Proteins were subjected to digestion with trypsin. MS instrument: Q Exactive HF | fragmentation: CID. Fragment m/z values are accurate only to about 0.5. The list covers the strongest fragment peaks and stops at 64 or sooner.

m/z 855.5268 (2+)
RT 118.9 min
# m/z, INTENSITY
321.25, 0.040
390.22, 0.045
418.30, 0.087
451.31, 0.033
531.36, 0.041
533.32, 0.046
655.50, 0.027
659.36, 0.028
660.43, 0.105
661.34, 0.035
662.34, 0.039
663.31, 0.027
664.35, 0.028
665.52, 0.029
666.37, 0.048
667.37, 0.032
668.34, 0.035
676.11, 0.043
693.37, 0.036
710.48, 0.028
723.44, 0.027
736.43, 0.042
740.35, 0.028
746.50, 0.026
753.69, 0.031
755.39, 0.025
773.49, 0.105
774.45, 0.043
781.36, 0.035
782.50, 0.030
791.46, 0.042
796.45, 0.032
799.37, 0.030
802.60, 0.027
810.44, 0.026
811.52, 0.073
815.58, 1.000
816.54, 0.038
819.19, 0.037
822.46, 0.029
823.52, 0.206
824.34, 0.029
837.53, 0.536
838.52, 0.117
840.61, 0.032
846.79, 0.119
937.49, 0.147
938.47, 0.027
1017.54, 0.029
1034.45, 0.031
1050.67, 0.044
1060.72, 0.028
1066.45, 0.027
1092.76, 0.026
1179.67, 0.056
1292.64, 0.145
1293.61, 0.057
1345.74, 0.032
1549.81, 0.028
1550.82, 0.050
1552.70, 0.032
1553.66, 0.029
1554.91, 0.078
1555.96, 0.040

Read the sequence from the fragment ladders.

Taking the precursor at m/z 855.5268 with its charge of 2+, we get a neutral mass of 1709.039 Da.

y fragments, read from the C-terminus, starting with one water and one proton (19.018):
y1 451.31: +432.29 = K(+304.21)
y3 693.37: +242.06 = a gap that could be E + L/I, or N + Q
y4 840.61: +147.24 = F
y5 937.49: +96.88 = P
y6 1050.67: +113.18 = L/I
y7 1179.67: +129.00 = E
y8 1292.64: +112.97 = L/I
MH+ - last y ion: 417.41 = L/I with the terminal +304.21

The b-ion series, read from the N-terminus, with a start of 1.007 (one proton):
b1 418.30: +417.29 = L/I with the terminal +304.21
b2 531.36: +113.06 = L/I
b3 660.43: +129.07 = E
b4 773.49: +113.06 = L/I
b6 1017.54: +244.05 = a gap that could be D + E, or F + P, or L/I + M, or M(+15.99) + P
From: last b ion; to: whole peptide (MH+ - H2O); difference: 674.50 = a gap that this step does not resolve

So far the sequence reads [TMTpro]-LLELPF{242.06}K[TMTpro], with masses in place of the unread parts. L stands for leucine or isoleucine, which have the same mass.

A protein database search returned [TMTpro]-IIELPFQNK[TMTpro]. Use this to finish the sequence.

QN weighs 242.102, for the gap of 242.06.
Total: 1709.037 Da calculated, 1709.039 Da from the precursor.

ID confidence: 0.99
Fragment annotation: a1 at 390.22; b1 at 418.30; y1 at 451.31; b2 at 531.36; b3 at 660.43; b3 M+1 at 661.34; y3 at 693.37; b4 at 773.49; b4 M+1 at 774.45; y4-H2O at 822.46; y4-NH3 at 823.52; y4-NH3 M+1 at 824.34; y4 at 840.61; p-H2O 2+ at 846.79; y5 at 937.49; y5 M+1 at 938.47; b6 at 1017.54; y6 at 1050.67; y7 at 1179.67; y8 at 1292.64; y8 M+1 at 1293.61